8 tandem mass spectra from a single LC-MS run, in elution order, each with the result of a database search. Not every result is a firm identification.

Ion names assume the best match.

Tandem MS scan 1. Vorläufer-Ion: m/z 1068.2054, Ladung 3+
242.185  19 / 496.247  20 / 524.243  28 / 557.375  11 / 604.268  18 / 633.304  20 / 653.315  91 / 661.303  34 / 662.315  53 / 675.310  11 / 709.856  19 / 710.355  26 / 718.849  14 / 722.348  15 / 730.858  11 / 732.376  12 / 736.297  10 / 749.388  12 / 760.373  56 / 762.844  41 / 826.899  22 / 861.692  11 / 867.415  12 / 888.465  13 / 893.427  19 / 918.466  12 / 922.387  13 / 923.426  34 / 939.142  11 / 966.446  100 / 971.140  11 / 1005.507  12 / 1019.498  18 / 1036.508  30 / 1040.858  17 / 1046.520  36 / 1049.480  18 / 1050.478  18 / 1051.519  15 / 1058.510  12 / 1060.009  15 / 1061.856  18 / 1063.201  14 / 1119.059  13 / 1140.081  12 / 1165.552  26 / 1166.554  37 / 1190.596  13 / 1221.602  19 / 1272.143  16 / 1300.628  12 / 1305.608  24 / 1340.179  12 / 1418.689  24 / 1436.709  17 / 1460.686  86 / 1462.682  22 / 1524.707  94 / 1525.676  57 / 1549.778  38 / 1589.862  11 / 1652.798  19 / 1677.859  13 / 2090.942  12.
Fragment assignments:
  242.185 LK internal
  496.247 a(5)
  524.243 b(5)
  604.268 y(4)
  633.304 a(6)
  653.315 b(12)-H2O++
  661.303 b(6)
  662.315 b(12)++
  675.310 y(5)
  709.856 b(13)-H2O++
  710.355 b(13)-H2O++ iso1
  718.849 b(13)++
  732.376 a(7)
  760.373 b(7)
  762.844 y(13)++
  826.899 y(14)++
  923.426 b(8)
  966.446 y(8)
  1036.508 b(9)
  1046.520 precursor-CH4SO+++
  1049.480 y(9)-H2O
  1050.478 y(9)-NH3
  1061.856 precursor-H2O+++
  1140.081 y(20)++
  1165.552 b(10)
  1166.554 y(10)
  1221.602 y(21)++
  1305.608 b(12)-H2O
  1418.689 b(13)-H2O
  1436.709 b(13)
  1460.686 y(13)-CH4SO
  1524.707 y(13)
  1549.778 b(14)
  1652.798 y(14)
  1677.859 b(15)
Peptide matches:
1) ALSDHHVYLEGTLLKPNM[Oxidation]VTPGHAC[Nethylmaleimide]TQK with an M+1 precursor - firm, 98%
Elemental formula: C140H221N39O43S2 | Explained intensity: 73%

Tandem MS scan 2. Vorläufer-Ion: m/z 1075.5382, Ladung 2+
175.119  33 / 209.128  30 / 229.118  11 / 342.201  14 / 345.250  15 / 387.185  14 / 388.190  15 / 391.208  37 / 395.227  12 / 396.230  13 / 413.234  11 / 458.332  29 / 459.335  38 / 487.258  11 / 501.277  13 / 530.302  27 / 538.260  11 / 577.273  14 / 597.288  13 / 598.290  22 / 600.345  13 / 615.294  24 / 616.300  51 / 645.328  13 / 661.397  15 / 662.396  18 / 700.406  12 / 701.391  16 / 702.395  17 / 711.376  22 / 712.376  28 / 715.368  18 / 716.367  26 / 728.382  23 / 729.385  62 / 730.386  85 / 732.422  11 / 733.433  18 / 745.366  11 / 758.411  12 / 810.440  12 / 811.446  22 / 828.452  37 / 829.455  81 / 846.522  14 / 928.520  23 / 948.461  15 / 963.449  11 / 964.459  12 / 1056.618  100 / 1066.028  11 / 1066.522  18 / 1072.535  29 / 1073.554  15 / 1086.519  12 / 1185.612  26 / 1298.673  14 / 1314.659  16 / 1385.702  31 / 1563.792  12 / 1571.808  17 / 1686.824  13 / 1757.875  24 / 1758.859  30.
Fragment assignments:
  175.119 y(1)
  538.260 y(4)
  1066.028 precursor-H2O++
  1066.522 precursor-NH3++
  1086.519 y(9)
  1298.673 y(11)
  1563.792 y(13)
Peptide matches:
1) TNEQIHQLVAAYKDAYER with an M+1 precursor - tentative, 60%

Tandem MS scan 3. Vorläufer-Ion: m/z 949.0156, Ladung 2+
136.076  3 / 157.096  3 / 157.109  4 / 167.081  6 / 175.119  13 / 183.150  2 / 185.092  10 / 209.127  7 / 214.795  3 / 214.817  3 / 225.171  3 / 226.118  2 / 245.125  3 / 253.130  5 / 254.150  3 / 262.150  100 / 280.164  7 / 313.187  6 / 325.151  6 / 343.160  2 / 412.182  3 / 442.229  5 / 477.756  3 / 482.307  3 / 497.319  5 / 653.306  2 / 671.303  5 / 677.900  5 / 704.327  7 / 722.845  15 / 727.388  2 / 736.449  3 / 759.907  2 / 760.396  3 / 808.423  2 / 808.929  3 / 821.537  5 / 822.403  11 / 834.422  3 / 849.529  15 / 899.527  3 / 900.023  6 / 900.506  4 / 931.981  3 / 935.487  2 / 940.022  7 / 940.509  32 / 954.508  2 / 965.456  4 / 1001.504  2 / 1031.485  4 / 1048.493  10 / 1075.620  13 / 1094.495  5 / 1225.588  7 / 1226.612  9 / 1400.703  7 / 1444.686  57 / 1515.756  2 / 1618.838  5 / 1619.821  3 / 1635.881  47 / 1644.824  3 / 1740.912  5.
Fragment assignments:
  157.109 y(1)-H2O
  175.119 y(1)
  245.125 y(2)-NH3
  262.150 y(2)
  412.182 PEGQ internal
  497.319 b(4)
  736.449 b(7)
  821.537 a(8)
  822.403 y(7)
  849.529 b(8)
  940.022 precursor-H2O++
  940.509 precursor-NH3++
  1031.485 y(9)-NH3
  1048.493 y(9)
  1075.620 b(10)
  1400.703 y(13)
  1618.838 b(15)-NH3
  1635.881 b(15)
  1740.912 y(16)
Peptide matches:
1) RILNPAAIPEGQFIDSR - good, 90%
Elemental formula: C84H137N25O25 | Explained intensity: 54%

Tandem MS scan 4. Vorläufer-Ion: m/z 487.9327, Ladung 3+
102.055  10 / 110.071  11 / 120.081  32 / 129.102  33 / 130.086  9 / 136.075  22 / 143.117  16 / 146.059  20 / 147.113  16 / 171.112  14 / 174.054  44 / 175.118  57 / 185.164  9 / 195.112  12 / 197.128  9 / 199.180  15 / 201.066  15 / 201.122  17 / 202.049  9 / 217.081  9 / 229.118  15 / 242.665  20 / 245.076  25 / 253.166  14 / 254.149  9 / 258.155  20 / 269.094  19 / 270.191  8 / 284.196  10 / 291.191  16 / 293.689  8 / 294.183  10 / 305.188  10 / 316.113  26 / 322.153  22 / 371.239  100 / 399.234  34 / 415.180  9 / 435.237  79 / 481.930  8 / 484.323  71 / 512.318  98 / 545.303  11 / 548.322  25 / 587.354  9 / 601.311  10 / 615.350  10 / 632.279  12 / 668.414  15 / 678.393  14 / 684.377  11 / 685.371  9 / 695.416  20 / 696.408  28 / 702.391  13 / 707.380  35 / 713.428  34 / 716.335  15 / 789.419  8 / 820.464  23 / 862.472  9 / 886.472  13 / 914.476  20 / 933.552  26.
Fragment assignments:
  102.055 E immonium
  175.118 y(1)
  253.166 b(2)-NH3
  258.155 y(2)-CH4SO
  270.191 b(2)
  305.188 b(5)++
  322.153 y(2)
  371.239 a(3)
  399.234 b(3)
  435.237 y(3)
  481.930 precursor-H2O+++
  484.323 a(4)
  512.318 b(4)
  548.322 y(4)
  678.393 b(6)-H2O
  696.408 b(6)
  702.391 y(5)-CH4SO
  789.419 y(6)-CH4SO
  886.472 a(7)
  914.476 b(7)
Peptide matches:
1) LRELPSW[Dioxidation]ILM[Oxidation]R - good, 90%
Elemental formula: C65H108N18O18S | Explained intensity: 47%

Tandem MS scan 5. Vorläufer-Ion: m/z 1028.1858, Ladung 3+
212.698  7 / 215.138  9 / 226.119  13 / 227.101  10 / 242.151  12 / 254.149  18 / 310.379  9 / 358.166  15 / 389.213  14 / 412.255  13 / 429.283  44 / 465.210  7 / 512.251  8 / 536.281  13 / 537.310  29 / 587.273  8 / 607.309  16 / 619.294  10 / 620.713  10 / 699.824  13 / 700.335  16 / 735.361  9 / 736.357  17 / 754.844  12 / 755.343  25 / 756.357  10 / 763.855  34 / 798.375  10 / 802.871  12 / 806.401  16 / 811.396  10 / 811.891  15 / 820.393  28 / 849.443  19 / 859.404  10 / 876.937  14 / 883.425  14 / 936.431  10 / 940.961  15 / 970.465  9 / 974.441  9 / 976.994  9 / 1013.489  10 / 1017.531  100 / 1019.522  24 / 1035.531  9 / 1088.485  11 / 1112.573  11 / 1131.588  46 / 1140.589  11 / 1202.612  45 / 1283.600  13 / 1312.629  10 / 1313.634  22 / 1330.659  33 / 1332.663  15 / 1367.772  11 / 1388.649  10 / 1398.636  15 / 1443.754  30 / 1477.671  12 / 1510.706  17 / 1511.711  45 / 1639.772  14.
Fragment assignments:
  215.138 TL internal
  226.119 b(2)-H2O
  227.101 b(2)-NH3
  358.166 b(3)
  389.213 y(4)
  512.251 b(10)-H2O++
  536.281 y(5)
  607.309 y(6)
  699.824 b(13)++
  736.357 y(7)
  754.844 b(14)-H2O++
  755.343 b(14)-NH3++
  763.855 b(14)++
  811.396 b(15)-H2O++
  811.891 b(15)-NH3++
  820.393 b(15)++
  849.443 y(8)
  876.937 b(16)++
  883.425 b(8)
  940.961 b(17)++
  1017.531 y(10)
  1131.588 y(11)
  1202.612 y(12)
  1283.600 b(12)
  1313.634 y(13)-NH3
  1330.659 y(13)
  1398.636 b(13)
  1443.754 y(14)
  1639.772 b(15)
Peptide matches:
1) KDNPN[Deamidated]ANKGTLEDQIIQANPALEAFGNAK - tentative, 50%
2) KDNPNAN[Deamidated]KGTLEDQIIQANPALEAFGNAK - tentative, 40%
3) KDN[Deamidated]PNANKGTLEDQIIQANPALEAFGNAK - speculative, 5%

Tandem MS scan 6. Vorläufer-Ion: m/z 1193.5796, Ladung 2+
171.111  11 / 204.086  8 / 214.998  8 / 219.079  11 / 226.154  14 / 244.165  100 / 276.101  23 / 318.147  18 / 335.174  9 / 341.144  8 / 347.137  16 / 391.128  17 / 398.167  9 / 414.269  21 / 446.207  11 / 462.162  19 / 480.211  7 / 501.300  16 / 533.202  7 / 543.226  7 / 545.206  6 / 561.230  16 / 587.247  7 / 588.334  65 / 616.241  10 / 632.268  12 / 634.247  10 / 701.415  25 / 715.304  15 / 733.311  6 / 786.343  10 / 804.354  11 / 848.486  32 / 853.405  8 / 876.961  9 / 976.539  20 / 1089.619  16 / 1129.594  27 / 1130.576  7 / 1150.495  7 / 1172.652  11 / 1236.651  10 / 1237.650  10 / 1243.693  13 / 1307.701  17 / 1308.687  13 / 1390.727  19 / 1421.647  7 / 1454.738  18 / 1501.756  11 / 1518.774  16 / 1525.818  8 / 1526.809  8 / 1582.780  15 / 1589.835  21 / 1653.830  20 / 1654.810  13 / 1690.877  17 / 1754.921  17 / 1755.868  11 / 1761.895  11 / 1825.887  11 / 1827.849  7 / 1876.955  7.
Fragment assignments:
  171.111 b(2)
  219.079 AM[Oxidation] internal
  226.154 y(2)-H2O
  244.165 y(2)
  276.101 M[Oxidation]Q internal
  318.147 b(3)
  347.137 AM[Oxidation]Q internal
  391.128 M[Oxidation]QD internal
  414.269 y(4)
  446.207 b(4)
  462.162 AM[Oxidation]QD internal
  501.300 y(5)
  543.226 b(5)-H2O
  561.230 b(5)
  588.334 y(6)
  632.268 b(6)
  701.415 y(7)
  715.304 b(7)-H2O
  733.311 b(7)
  786.343 b(8)-H2O
  804.354 b(8)
  848.486 y(8)
  976.539 y(9)
  1089.619 y(10)
  1454.738 y(13)
  1582.780 y(14)
  1653.830 y(15)
  1825.887 y(17)
Peptide matches:
1) VAM[Oxidation]QDATAQMAM[Dioxidation]LQFISSGLPK - tentative, 55%
2) VAM[Oxidation]QDATAQM[Dioxidation]AMLQFISSGLPK - speculative, 30%

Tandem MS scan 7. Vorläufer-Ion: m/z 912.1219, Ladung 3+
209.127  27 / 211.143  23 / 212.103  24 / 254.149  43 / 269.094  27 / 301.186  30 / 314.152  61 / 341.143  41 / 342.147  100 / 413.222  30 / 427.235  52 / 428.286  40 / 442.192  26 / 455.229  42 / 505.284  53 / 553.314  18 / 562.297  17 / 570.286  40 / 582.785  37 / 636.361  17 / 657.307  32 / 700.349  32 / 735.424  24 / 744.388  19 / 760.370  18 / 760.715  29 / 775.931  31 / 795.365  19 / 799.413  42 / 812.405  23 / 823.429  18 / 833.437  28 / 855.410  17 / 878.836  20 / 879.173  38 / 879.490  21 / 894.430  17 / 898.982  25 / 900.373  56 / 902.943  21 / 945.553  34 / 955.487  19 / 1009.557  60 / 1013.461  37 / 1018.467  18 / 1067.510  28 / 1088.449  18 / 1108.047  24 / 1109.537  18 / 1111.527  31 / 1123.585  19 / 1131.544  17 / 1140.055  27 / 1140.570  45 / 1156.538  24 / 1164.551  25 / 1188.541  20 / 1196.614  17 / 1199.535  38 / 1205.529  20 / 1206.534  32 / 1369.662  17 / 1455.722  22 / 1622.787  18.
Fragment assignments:
  254.149 PGV internal
  314.152 a(2)
  341.143 PNE internal
  342.147 b(2)
  427.235 a(3)
  442.192 PNET internal
  455.229 b(3)
  505.284 y(8)++
  553.314 y(4)
  562.297 y(9)++
  570.286 PNETK internal
  700.349 y(5)
  760.370 y(20)+++
  795.365 b(6)
  799.413 y(6)
  855.410 y(15)++
  945.553 y(8)-CH4SO
  1009.557 y(8)
  1111.527 b(9)
  1123.585 y(9)
  1131.544 y(20)-NH3++
  1140.055 y(20)++
  1196.614 y(21)++
  1369.662 y(11)
  1622.787 y(14)
Peptide matches:
1) C[Nethylmaleimide]IIPNETKSPGVMDNPLVM[Oxidation]HQLR with an M+1 precursor - firm, 99%
Elemental formula: C117H193N33O36S3 | Explained intensity: 45%

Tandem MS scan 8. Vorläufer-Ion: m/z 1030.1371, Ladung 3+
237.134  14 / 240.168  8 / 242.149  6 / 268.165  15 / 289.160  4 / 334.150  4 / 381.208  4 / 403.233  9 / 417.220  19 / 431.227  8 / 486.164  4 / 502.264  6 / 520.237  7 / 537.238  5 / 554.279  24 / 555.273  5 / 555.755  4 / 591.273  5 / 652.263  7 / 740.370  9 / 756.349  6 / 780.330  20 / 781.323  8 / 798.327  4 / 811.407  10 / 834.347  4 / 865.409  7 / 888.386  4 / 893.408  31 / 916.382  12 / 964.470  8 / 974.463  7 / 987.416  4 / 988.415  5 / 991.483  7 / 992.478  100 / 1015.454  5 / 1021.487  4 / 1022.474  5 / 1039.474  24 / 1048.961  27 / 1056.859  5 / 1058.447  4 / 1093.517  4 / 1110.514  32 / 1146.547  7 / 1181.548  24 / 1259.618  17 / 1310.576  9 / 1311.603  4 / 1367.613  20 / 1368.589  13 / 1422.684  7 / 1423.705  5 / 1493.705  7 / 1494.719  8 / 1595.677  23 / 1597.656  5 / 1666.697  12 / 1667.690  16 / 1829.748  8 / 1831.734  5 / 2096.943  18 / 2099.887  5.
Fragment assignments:
  237.134 b(2)
  242.149 QI internal
  268.165 PGL internal
  289.160 y(2)
  334.150 b(3)-H2O
  417.220 y(4)
  431.227 PGLY internal
  486.164 AC[Nethylmaleimide]GE internal
  502.264 PGLYA internal
  520.237 y(9)++
  537.238 b(5)
  554.279 y(5)
  555.755 y(10)++
  591.273 y(11)++
  652.263 b(6)
  740.370 y(7)
  780.330 b(7)
  798.327 y(14)++
  811.407 y(8)
  865.409 a(8)
  893.408 b(8)
  974.463 b(9)-H2O
  992.478 b(9)
  1039.474 y(9)
  1048.961 y(19)++
  1110.514 y(10)
  1146.547 b(11)
  1181.548 y(11)
  1259.618 b(12)
  1310.576 y(12)
  1367.613 y(13)
  1422.684 b(13)
  1493.705 b(14)
  1494.719 b(14) iso1
  1595.677 y(14)
  1666.697 y(15)
  1667.690 y(15) iso1
  1829.748 y(16)
  2096.943 y(19)
Peptide matches:
1) HVN[Deamidated]GQDQIVPGLYAC[Nethylmaleimide]GEAAC[Nethylmaleimide]ASVHGANR - good, 95%
Elemental formula: C130H198N40O44S2 | Explained intensity: 80%

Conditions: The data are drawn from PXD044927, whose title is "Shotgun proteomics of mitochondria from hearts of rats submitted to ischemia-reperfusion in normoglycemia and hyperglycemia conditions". The sample is from Rattus norvegicus. The protease here was trypsin. Mass spectrometer: Q Exactive HF.